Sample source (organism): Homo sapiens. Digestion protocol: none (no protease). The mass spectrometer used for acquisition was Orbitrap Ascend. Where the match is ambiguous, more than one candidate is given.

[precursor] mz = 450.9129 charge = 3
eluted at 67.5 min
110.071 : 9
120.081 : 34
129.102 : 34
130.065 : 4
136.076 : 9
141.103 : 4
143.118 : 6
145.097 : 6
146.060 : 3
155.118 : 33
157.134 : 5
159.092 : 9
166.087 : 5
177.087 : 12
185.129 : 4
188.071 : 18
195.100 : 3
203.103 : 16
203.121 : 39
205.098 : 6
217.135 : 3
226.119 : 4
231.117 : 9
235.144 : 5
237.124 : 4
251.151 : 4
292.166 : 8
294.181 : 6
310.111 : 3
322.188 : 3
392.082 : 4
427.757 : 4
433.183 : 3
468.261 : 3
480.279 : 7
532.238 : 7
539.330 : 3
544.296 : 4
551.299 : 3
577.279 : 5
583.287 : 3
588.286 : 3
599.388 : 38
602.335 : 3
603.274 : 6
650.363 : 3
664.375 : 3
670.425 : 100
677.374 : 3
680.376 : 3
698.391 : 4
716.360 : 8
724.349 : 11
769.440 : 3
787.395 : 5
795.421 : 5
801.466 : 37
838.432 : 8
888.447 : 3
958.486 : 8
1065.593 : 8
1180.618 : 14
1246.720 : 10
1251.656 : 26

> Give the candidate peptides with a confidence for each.
1) VADKVHLMYKF	confident

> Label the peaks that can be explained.
y1 at 166.09, y2 at 294.18, y4 at 588.29, y6 at 838.43, y8 at 1065.59, y9 at 1180.62, y10 at 1251.66, b6 at 650.36, a2 at 143.12, immonium H at 110.07, immonium F at 120.08, immonium Y at 136.08

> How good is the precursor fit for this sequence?
The expected m/z is 450.9128, making the error +0.2 ppm.